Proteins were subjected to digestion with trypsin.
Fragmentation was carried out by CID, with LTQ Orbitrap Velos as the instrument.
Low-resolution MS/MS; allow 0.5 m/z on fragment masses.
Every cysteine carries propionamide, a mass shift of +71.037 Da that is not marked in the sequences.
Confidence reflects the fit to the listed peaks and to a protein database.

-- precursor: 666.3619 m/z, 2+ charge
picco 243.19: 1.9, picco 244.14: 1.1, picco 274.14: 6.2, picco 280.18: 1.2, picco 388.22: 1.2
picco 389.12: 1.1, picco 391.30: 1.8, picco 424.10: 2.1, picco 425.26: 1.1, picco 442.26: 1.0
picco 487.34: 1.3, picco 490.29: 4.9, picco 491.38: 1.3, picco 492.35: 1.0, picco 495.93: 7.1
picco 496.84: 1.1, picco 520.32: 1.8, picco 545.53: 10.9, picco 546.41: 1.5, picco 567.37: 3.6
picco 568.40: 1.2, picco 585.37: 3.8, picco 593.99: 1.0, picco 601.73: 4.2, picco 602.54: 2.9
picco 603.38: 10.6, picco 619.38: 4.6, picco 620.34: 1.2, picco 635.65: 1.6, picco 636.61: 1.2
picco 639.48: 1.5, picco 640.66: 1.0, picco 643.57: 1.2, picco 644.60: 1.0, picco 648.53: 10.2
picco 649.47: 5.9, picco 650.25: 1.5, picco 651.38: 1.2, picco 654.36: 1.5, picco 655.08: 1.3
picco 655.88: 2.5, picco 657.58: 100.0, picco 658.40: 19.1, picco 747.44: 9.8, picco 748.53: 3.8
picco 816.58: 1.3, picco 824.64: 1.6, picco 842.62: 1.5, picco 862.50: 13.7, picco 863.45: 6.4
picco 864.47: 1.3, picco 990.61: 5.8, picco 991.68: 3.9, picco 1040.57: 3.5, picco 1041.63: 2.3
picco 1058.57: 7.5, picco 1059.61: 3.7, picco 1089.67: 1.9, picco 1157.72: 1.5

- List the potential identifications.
  ELVKDKESEVR
Probability: 0.99

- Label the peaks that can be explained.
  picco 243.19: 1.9 ?, picco 244.14: 1.1 ?, picco 274.14: 6.2 y2+, picco 280.18: 1.2 ?, picco 388.22: 1.2 ?
picco 389.12: 1.1 ?, picco 391.30: 1.8 ?, picco 424.10: 2.1 ?, picco 425.26: 1.1 ?, picco 442.26: 1.0 ?
picco 487.34: 1.3 ?, picco 490.29: 4.9 y4+, picco 491.38: 1.3 y4+ M+1, picco 492.35: 1.0 ?, picco 495.93: 7.1 y8++
picco 496.84: 1.1 ?, picco 520.32: 1.8 ?, picco 545.53: 10.9 y9++, picco 546.41: 1.5 ?, picco 567.37: 3.6 b5-H2O+
picco 568.40: 1.2 ?, picco 585.37: 3.8 b5+, picco 593.99: 1.0 ?, picco 601.73: 4.2 ?, picco 602.54: 2.9 ?
picco 603.38: 10.6 ?, picco 619.38: 4.6 y5+, picco 620.34: 1.2 y5+ M+1, picco 635.65: 1.6 ?, picco 636.61: 1.2 ?
picco 639.48: 1.5 ?, picco 640.66: 1.0 ?, picco 643.57: 1.2 ?, picco 644.60: 1.0 ?, picco 648.53: 10.2 ?
picco 649.47: 5.9 ?, picco 650.25: 1.5 ?, picco 651.38: 1.2 ?, picco 654.36: 1.5 ?, picco 655.08: 1.3 ?
picco 655.88: 2.5 ?, picco 657.58: 100.0 p-H2O++, picco 658.40: 19.1 ?, picco 747.44: 9.8 y6+, picco 748.53: 3.8 y6+ M+1
picco 816.58: 1.3 ?, picco 824.64: 1.6 ?, picco 842.62: 1.5 ?, picco 862.50: 13.7 y7+, picco 863.45: 6.4 y7+ M+1
picco 864.47: 1.3 ?, picco 990.61: 5.8 y8+, picco 991.68: 3.9 y8+ M+1, picco 1040.57: 3.5 b9-H2O+, picco 1041.63: 2.3 ?
picco 1058.57: 7.5 b9+, picco 1059.61: 3.7 b9+ M+1, picco 1089.67: 1.9 ?, picco 1157.72: 1.5 ?

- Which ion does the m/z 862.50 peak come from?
  m/z 862.50 is assigned as y7+, that is, the last 7 residues (DKESEVR), charge 1+.